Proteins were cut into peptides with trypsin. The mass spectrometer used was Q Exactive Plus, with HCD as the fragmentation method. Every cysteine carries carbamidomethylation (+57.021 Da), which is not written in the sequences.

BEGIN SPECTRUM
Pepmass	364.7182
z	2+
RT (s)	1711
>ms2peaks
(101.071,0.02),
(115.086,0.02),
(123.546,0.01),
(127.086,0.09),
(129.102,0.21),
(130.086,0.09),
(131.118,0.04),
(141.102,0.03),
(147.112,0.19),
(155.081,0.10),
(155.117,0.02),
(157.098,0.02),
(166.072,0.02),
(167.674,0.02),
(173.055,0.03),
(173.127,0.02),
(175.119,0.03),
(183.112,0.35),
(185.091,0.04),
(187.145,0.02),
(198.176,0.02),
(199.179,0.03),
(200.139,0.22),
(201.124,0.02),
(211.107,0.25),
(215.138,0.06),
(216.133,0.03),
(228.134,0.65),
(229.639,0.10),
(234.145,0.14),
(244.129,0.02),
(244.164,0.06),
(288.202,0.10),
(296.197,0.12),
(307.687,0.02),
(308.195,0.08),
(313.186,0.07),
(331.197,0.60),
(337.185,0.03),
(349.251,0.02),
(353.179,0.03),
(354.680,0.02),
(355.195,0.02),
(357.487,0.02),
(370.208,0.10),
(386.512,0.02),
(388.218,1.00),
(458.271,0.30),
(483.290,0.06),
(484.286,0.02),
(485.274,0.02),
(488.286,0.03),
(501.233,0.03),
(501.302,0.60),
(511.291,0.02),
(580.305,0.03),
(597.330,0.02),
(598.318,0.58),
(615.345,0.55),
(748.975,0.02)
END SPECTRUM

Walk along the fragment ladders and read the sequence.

For the precursor at m/z 364.7182 in charge state 2+, the neutral mass is 727.422 Da.

y ions: C-terminus first, starting mass water plus a proton (19.018):
y1 147.112: +128.094 = K
y2 234.145: +87.033 = S
y3 331.197: +97.052 = P
y4 388.218: +57.021 = G
y5 501.302: +113.084 = L/I
y6 615.345: +114.043 = N
What is left from the last y ion to MH+: 113.08 = L/I

The peptide LNIGPSK is the match, with a theoretical mass of 727.423 Da. Note that the steps do not separate L from I.

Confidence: 0.99
Fragment ions: internal-GP-CO (127.086), y(1)-H2O (129.102), y(1)-NH3 (130.086), y(1) (147.112), internal-GP (155.081), internal-PS-CO (157.098), internal-PS (185.091), a(2) (200.139), b(2)-NH3 (211.107), y(2)-H2O (216.133), b(2) (228.134), y(2) (234.145), y(3)-H2O (313.186), y(3) (331.197), internal-IGPS (355.195), y(4)-H2O (370.208), y(4) (388.218), y(5)-H2O (483.290), y(5) (501.302), y(6)-H2O (597.330), y(6)-NH3 (598.318), y(6) (615.345)